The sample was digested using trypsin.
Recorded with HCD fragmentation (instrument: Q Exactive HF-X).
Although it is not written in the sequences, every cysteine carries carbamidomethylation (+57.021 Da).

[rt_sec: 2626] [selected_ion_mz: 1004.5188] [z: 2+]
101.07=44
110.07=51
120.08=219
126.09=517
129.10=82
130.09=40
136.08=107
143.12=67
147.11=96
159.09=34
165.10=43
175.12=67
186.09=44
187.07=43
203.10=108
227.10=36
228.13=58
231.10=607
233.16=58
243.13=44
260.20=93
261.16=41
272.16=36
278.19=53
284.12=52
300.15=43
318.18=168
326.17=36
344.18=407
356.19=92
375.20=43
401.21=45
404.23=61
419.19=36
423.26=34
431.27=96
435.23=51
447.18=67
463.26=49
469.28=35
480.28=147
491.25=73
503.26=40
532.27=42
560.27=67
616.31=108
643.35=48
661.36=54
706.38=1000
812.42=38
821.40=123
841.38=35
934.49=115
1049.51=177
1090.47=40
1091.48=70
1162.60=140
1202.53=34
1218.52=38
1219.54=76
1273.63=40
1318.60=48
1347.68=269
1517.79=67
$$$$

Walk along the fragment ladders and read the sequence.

Precursor at m/z 1004.5188 and 2+, hence neutral mass 2007.023 Da.

y-ion ladder, read starting at the C-terminus, from H2O plus a proton (19.018):
y1 147.11: +128.09 = K
y2 260.20: +113.09 = L/I
y3 423.26: +163.06 = Y
y4 480.28: +57.02 = G
y6 706.38: +226.10 = possibly E + P (order not shown)
y7 821.40: +115.02 = D
y8 934.49: +113.09 = L/I
y9 1049.51: +115.02 = D
y10 1162.60: +113.09 = L/I
y12 1347.68: +185.08 = possibly A + N, or G + Q (order not shown)
y(n) 1517.79: +170.11 = possibly A + V, or G + L/I (order not shown)
Spacing between the final y ion and MH+: 490.24 = an unassigned stretch

b series, read from the N-terminus, starting from a proton (1.007):
b2 231.10: +230.09 = possibly E + T, or M + V (order not shown)
b3 344.18: +113.08 = L/I
b4 491.25: +147.07 = F
b(n) 661.36: +170.11 = possibly A + V, or G + L/I (order not shown)

That gives {230.09}LF{170.11}{185.08}LDLD{226.10}GYLK; these steps do not settle the rest. Leu and Ile weigh the same, so both are written L.

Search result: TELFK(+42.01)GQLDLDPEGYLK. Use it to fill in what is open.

230.09: TE, 230.090 by calculation
170.11: K(+42.01), 170.106 by calculation
185.08: GQ, 185.080 by calculation
226.10: PE, 226.095 by calculation
Its calculated mass is 2007.020 Da, and the precursor gives 2007.023.

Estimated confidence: high, 99%
Fragment ions:
147.11 y(1)
260.20 y(2)
423.26 y(3)
480.28 y(4)
706.38 y(6)
821.40 y(7)
934.49 y(8)
1049.51 y(9)
1162.60 y(10)
1347.68 y(12)
1517.79 y(13)
231.10 b(2)
344.18 b(3)
491.25 b(4)
661.36 b(5)
129.10 y(1)-H2O
130.09 y(1)-NH3
463.26 y(4)-NH3
1273.63 y(11)-NH3
326.17 b(3)-H2O
643.35 b(5)-H2O
203.10 a(2)
186.09 int(GQ)
187.07 int(EG)
227.10 int(PE)
228.13 int(K(+42.01)G)
233.16 int(LF-CO)
243.13 int(EL)
261.16 int(LF)
284.12 int(PEG)
318.18 int(FK(+42.01))
356.19 int(K(+42.01)GQ)
375.20 int(FK(+42.01)G)
431.27 int(LFK(+42.01))
447.18 int(PEGY)
469.28 int(K(+42.01)GQL)
503.26 int(FK(+42.01)GQ)
560.27 int(PEGYL)
101.07 imm. Q
120.08 imm. F
126.09 imm. K(ac)-NH3
136.08 imm. Y
143.12 imm. K(ac)